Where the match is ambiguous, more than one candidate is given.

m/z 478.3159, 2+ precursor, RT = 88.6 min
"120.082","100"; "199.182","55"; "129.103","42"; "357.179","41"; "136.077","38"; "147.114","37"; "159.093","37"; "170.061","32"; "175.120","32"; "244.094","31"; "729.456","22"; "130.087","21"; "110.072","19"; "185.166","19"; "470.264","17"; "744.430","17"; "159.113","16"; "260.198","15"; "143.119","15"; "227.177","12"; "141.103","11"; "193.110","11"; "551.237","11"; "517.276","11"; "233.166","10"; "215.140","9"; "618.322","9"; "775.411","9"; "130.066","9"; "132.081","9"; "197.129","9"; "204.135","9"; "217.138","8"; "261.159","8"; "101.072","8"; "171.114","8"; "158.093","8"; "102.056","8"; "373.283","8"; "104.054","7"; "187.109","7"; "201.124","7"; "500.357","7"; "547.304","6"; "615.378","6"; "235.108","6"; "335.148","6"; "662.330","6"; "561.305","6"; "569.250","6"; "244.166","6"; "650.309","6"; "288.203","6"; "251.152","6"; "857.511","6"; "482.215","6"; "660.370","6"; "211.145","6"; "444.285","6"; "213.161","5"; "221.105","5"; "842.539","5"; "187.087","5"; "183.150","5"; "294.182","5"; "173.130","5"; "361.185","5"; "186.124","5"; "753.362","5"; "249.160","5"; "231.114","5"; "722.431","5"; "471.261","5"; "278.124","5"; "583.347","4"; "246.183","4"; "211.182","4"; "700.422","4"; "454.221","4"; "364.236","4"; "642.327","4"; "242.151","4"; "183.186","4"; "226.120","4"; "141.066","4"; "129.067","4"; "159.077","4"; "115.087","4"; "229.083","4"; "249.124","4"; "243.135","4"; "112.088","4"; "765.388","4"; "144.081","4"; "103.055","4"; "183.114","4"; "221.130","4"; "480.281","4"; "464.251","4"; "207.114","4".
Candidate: LIDQLIIK
Confidence: 99%
Close rivals: -
Modified residues: none | Calculated monoisotopic mass: 954.6114 Da | Intensity explained: 23% | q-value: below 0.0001 | Measured neutral mass: 954.617 Da
Annotated peaks: [(147.114, "y(1)"), (260.198, "y(2)"), (373.283, "y(3)"), (729.456, "y(6)"), (842.539, "y(7)"), (227.177, "b(2)"), (470.264, "b(4)"), (583.347, "b(5)"), (129.103, "y(1)-H2O"), (130.087, "y(1)-NH3"), (199.182, "a(2)"), (101.072, "imm. Q")]

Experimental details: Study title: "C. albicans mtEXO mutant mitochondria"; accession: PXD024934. Organism: Candida albicans. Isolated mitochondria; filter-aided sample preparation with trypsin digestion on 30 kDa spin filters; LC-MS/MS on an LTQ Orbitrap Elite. Conditions of this sample: material: isolated mitochondria; extract: FASP trypsin digest. enzyme=trypsin. Spectra were acquired by HCD fragmentation; the instrument was LTQ Orbitrap Elite.